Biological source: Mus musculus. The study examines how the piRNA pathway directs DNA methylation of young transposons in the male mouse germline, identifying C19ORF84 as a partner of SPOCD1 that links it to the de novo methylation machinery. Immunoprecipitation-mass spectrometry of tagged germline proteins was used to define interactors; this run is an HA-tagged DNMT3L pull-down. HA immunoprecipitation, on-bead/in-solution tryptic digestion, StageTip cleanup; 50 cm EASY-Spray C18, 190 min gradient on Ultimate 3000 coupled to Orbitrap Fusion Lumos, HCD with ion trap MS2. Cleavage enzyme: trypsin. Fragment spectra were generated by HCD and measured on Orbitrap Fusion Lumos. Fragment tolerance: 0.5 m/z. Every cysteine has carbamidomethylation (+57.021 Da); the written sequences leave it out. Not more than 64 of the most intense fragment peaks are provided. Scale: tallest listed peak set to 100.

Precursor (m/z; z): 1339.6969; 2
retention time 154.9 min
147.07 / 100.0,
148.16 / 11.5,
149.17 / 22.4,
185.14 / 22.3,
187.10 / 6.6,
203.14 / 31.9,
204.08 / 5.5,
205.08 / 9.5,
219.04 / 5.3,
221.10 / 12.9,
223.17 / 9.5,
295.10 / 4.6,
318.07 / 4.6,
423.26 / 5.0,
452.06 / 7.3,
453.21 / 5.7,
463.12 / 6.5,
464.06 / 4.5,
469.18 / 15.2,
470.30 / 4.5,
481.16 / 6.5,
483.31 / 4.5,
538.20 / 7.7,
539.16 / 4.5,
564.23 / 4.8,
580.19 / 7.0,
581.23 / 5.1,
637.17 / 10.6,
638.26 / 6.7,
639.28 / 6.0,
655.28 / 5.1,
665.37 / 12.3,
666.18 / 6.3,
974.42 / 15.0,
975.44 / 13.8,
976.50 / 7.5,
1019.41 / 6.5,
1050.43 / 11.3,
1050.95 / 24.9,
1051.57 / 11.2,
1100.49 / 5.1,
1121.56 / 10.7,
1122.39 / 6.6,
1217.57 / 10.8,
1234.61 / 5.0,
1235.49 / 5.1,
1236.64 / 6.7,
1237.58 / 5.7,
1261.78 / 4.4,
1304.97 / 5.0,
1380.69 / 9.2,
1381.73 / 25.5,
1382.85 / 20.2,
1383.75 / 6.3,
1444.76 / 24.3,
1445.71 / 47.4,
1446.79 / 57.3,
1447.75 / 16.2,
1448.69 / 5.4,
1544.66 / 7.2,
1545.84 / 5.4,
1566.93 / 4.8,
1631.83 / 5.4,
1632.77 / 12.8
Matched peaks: 564.23 y4, 665.37 y5, 974.42 y8, 1121.56 y9, 1050.43 y19^2, 318.07 b3, 481.16 b4, 580.19 b5, 463.12 b4-H2O, 1217.57 b12-NH3, 1444.76 y12 or b14, 666.18 y5 iso1, 1122.39 y9 iso1
Peptide candidates:
#1 ESTYVPASNVSVPLLM(ox)PLVTLM(ox)ER	90%
Modified residues: oxidation on M16 and oxidation on M22
Molecular formula: C118H196N28O38S2
Calculated monoisotopic mass: 2677.3707 Da
Error: +3.2 ppm
Matched intensity: 16%
Taxon: Mus musculus
Precursor neutral mass: 2677.379 Da
Order taken from the database: E1-T3, P6-L15, P17-V19, L21-R24